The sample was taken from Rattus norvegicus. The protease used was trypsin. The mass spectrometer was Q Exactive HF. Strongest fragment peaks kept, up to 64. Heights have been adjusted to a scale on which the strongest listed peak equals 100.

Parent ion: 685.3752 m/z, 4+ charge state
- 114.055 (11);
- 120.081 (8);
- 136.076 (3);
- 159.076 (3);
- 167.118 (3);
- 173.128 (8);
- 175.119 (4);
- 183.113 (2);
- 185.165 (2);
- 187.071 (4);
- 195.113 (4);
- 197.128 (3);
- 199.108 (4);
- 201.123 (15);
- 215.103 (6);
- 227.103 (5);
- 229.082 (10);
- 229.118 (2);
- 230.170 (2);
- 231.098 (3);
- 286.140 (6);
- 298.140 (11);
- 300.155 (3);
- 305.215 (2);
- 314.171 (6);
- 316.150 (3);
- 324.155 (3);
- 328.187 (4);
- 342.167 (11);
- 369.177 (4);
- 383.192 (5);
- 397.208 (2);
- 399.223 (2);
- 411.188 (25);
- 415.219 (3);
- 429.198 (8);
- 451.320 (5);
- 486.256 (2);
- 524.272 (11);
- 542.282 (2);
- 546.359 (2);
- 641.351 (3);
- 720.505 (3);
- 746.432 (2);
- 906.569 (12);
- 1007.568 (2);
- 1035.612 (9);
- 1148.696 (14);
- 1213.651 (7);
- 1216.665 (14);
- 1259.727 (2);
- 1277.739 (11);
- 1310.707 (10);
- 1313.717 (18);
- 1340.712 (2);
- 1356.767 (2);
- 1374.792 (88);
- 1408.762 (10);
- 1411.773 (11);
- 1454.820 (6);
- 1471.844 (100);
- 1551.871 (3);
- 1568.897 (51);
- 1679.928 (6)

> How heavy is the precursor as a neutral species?
The neutral mass is 2737.472 Da, from (m/z − 1.00728) × 4.

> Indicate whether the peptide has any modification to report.
Reportable modification: yes; acetylation on the N-terminus and a TMTpro tag on K21.

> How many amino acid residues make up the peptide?
It contains 22 residues.

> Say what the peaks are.
m/z 175.119: y1
m/z 720.505: y3
m/z 906.569: y5
m/z 1035.612: y6
m/z 1148.696: y7
m/z 1277.739: y8
m/z 1374.792: y9
m/z 1471.844: y10
m/z 1568.897: y11
m/z 114.055: b1
m/z 229.082: b2
m/z 342.167: b3
m/z 429.198: b4
m/z 542.282: b5
m/z 641.351: b6
m/z 1259.727: y8-H2O
m/z 1454.820: y10-NH3
m/z 1551.871: y11-NH3
m/z 1679.928: y12-H2O
m/z 324.155: b3-H2O
m/z 411.188: b4-H2O
m/z 524.272: b5-H2O
m/z 314.171: a3
m/z 159.076: internal DA-CO
m/z 167.118: internal PP-CO
m/z 173.128: internal LS-CO
m/z 183.113: internal LS-H2O
m/z 187.071: internal DA
m/z 195.113: internal PP
m/z 199.108: internal EP-CO
m/z 201.123: internal LS
m/z 215.103: internal VD
m/z 227.103: internal EP
m/z 229.118: internal DL
m/z 231.098: internal TE
m/z 286.140: internal VDA
m/z 298.140: internal DLS-H2O
m/z 300.155: internal DAL
m/z 316.150: internal DLS
m/z 328.187: internal LVD
m/z 399.223: internal LVDA
m/z 415.219: internal SLVD
m/z 305.215: intact tag

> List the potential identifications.
(ac)-ADLSLVDALTEPPPEIEGEIK(tmtpro)R [firm]